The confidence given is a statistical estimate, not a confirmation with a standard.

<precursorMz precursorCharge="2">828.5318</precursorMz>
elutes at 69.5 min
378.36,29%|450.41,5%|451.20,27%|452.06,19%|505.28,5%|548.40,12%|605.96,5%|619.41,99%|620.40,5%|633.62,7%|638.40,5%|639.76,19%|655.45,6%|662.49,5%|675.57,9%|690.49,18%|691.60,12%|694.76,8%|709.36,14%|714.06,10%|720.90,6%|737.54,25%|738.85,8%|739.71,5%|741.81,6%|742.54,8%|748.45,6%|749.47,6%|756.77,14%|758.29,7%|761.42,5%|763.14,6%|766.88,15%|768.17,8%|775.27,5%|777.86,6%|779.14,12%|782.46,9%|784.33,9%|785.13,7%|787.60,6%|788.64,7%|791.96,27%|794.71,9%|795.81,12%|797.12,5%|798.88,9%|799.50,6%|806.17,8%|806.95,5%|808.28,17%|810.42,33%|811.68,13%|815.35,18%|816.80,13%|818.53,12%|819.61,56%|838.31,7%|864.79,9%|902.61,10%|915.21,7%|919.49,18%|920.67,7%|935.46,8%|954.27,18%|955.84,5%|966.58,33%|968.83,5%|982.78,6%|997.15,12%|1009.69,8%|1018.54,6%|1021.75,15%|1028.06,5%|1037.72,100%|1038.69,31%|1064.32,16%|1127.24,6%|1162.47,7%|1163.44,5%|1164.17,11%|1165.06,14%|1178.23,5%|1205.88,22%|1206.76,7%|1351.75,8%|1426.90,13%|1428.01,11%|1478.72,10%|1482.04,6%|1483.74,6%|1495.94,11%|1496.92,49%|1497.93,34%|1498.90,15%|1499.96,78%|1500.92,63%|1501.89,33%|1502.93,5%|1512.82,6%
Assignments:
451.20: y1
619.41: y3
690.49: y4
761.42: y5
818.53: y6
919.49: y7
737.54: b1
966.58: b4
1037.72: b5
1205.88: b7
505.28: y2-NH3
902.61: y7-NH3
709.36: a1
810.42: a2
1009.69: a5
819.61: precursor-H2O 2+
620.40: y3 isotope
920.67: y7 isotope
1038.69: b5 isotope
1206.76: b7 isotope
Candidates, best first:
  (+304.21)-K(+304.21)TGAAPAK(+304.21): high, 99%
Formula: C56[13C]21H133N13[15N]6O19 | Calculated monoisotopic mass: 1655.0552 Da | Precursor mass error: -3.7 ppm | Explained intensity: 36% | Bonds covered: 6 of 7 | Protein match: Dihydrolipoyllysine-residue succinyltransferase component of 2-oxoglutarate dehydrogenase complex, mitochondrial (DLST, P36957) | Species: Homo sapiens | Order taken from the database: P6-A7

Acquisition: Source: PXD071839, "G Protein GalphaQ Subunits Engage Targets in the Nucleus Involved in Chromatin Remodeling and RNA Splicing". Source organism: Homo sapiens. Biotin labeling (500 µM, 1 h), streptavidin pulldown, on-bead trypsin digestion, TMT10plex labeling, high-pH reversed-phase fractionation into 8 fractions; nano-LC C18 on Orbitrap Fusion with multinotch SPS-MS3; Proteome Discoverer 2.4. Experimental condition: strain: HEK293A; material: cells; extract: streptavidin pulldown of biotinylated proteins; multiplexed conditions: Galphaq(Q209L)-TurboID, Galphaq(wild type)-TurboID, TurboID-CaaX control. Proteolysis was carried out with trypsin. Fragmentation: CID; instrument: Orbitrap Fusion. Expect fragment mass errors of up to 0.5 m/z.